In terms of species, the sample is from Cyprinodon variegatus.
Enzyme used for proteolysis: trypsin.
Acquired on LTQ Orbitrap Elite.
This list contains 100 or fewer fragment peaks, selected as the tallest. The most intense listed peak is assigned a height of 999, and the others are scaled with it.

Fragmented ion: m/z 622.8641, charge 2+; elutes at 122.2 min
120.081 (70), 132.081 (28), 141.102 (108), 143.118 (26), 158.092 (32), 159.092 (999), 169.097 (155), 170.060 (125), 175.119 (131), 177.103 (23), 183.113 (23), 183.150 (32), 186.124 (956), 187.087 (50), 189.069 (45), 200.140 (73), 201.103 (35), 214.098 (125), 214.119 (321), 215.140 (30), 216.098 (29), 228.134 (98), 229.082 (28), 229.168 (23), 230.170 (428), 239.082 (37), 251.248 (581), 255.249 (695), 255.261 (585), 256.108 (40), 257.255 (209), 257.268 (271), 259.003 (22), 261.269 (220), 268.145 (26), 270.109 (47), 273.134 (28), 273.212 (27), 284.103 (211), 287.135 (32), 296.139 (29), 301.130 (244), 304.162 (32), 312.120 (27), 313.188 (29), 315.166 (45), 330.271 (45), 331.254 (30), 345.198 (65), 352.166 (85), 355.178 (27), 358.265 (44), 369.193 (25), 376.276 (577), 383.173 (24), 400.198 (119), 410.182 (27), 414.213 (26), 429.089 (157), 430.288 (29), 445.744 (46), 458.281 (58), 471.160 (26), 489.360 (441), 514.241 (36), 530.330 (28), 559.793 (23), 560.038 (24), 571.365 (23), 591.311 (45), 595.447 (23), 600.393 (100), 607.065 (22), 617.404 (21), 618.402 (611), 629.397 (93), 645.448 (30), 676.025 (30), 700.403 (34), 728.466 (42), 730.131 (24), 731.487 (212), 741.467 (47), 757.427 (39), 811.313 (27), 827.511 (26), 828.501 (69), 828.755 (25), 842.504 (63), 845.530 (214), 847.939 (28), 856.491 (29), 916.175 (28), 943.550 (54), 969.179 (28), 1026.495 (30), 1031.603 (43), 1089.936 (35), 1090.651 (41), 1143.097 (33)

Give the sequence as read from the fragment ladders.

The neutral mass of the precursor (m/z 622.8641, 2+) is 1243.714 Da.

The y series is read from the C-terminus and starts from water plus a proton (19.018):
y1 376.276: +357.258 = K(+229.16)
y2 489.360: +113.084 = L/I
y3 618.402: +129.042 = E
y4 731.487: +113.085 = L/I
y5 845.530: +114.043 = N
y6 1031.603: +186.073 = W
What is left from the last y ion to MH+: 213.12 = maybe G + R, or N + V; order not shown

b ladder, read from the N-terminal end, beginning with a proton (1.007):
b2 214.119: +213.112 = maybe G + R, or N + V; order not shown
b3 400.198: +186.079 = W
b4 514.241: +114.043 = N

Putting the steps together: <gap 213.112>WNLELK[+229.1629]. This is not a full sequence. Any L could be I.

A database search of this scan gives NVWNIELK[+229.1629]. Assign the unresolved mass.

Gap 213.112 -> NV (213.111)
Whole peptide: calculated 1243.713 Da, measured 1243.714.

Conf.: 99%
Annotation: imm W (159.092); a2 (186.124); int. NI-CO (200.140); b2 (214.119); int. NI (228.134); whole tag (230.170); int. WN-CO (273.134); int. WN (301.130); y1-H2O (358.265); y1 (376.276); b3-NH3 (383.173); b3 (400.198); int. WNI (414.213); y2 (489.360); b4 (514.241); y3-H2O (600.393); y3 (618.402); y4 (731.487); y5-NH3 (828.501); y5 (845.530); y6 (1031.603)